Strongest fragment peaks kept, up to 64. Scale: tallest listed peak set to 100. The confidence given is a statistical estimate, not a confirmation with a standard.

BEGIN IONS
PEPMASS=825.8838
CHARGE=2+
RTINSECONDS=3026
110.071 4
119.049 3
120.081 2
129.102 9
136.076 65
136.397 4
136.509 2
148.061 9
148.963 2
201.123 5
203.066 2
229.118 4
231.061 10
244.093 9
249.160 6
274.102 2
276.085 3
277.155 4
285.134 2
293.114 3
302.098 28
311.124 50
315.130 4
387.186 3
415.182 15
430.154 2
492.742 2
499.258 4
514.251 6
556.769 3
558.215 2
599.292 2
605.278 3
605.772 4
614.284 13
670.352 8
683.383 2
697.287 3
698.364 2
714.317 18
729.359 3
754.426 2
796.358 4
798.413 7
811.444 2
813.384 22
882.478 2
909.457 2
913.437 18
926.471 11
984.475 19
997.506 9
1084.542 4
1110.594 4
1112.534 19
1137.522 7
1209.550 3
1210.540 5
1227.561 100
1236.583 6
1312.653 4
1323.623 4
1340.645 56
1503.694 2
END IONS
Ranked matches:
1. DDALVRQDAQDLYE - high, 99%
Modified residues: none; Calculated monoisotopic mass: 1649.7533 Da; Precursor error: -0.1 ppm; Explained intensity: 80%; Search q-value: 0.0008; Organism: Homo sapiens; Order not shown by the fragments: none
Explained peaks: {"148.061": "y1", "311.124": "y2", "1137.522": "y9", "1236.583": "y10", "231.061": "b2", "302.098": "b3", "415.182": "b4", "514.251": "b5", "670.352": "b6", "798.413": "b7", "913.437": "b8", "984.475": "b9", "492.742": "b9²⁺", "1112.534": "b10", "556.769": "b10²⁺", "1227.561": "b11", "614.284": "b11²⁺", "1340.645": "b12", "293.114": "y2-H2O", "1209.550": "b11-H2O", "1210.540": "b11-NH3", "605.278": "b11-H2O²⁺", "605.772": "b11-NH3²⁺", "1323.623": "b12-NH3", "203.066": "a2", "274.102": "a3", "387.186": "a4", "1084.542": "a10", "1312.653": "a12", "201.123": "internal DL-CO", "229.118": "internal DL", "244.093": "internal QD", "249.160": "internal LY-CO", "277.155": "internal LY", "315.130": "internal QDA", "430.154": "internal DAQD", "136.076": "immonium Y"}

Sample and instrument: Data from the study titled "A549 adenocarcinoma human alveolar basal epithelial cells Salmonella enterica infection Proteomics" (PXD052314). Organisms in this study: Escherichia coli and Homo sapiens. Recorded for this sample: strain: A549; material: cells. There was no protease digestion in this experiment. Run on Orbitrap Exploris 480, fragmented with HCD.